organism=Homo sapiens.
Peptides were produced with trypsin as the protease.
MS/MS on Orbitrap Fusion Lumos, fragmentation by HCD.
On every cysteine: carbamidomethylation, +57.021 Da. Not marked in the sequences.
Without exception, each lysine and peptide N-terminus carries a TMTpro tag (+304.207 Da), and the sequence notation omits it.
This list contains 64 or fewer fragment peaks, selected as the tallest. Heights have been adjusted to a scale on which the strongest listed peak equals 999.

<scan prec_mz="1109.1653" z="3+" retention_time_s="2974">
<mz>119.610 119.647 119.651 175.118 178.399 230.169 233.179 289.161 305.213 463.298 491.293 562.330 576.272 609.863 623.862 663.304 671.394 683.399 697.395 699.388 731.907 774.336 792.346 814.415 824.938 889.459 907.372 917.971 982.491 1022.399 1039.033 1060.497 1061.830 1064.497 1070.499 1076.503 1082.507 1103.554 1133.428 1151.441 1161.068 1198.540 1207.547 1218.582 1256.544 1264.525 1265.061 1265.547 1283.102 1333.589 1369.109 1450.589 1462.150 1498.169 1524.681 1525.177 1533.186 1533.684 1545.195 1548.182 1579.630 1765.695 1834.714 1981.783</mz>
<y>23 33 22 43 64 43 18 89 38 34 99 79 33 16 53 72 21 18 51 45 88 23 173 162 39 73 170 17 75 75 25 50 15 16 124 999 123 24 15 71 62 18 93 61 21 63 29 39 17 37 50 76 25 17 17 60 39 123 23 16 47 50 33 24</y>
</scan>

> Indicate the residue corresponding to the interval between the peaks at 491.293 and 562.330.
The gap amounts to 71.037; the matching residue is alanine (A) at residue mass 71.037.

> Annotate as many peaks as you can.
175.12: y1 +R
289.16: y2 +N
576.27: y5 +GTE
663.30: y6 +S
792.35: y7 +E
907.37: y8 +D
1022.40: y9 +D
1151.44: y10 +E
1264.53: y11 +I
1450.59: y13 +GE
1579.63: y14 +E
1765.70: y16 +GE
1256.54: y19(2+) +KFS(ph)
491.29: b1 +W
562.33: b2 +A
699.39: b3 +H
814.42: b4 +D
623.86: b5(2+) +K
697.40: b6(2+) +F
774.34: y7-H2O
1133.43: y10-H2O
1834.71: y17-H3PO4
1981.78: y18-H3PO4
1207.55: y19-H3PO4(2+)
1265.06: y20-H3PO4(2+)
1333.59: y21-H3PO4(2+)
1369.11: y22-H3PO4(2+)
731.91: b7-H3PO4(2+)
824.94: b9-H3PO4(2+)
889.46: b10-H3PO4(2+)
917.97: b11-H3PO4(2+)
982.49: b12-H3PO4(2+)
1039.03: b13-H3PO4(2+)
1103.55: b14-H3PO4(2+)
1161.07: b15-H3PO4(2+)
1218.58: b16-H3PO4(2+)
1283.10: b17-H3PO4(2+)
463.30: a1
671.39: a3
1076.50: parent-H3PO4(3+)
305.21: tag ion

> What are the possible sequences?
- WAHDKFS(ph)GEEGEIEDDESGTENR - 99%

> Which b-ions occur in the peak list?
b1, b2, b3, b4, b5 and b6.

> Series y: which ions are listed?
y1, y2, y5, y6, y7, y8, y9, y10, y11, y13, y14, y16 and y19.

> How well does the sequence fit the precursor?
The calculated m/z is 1109.1641, so the error is +1.1 ppm.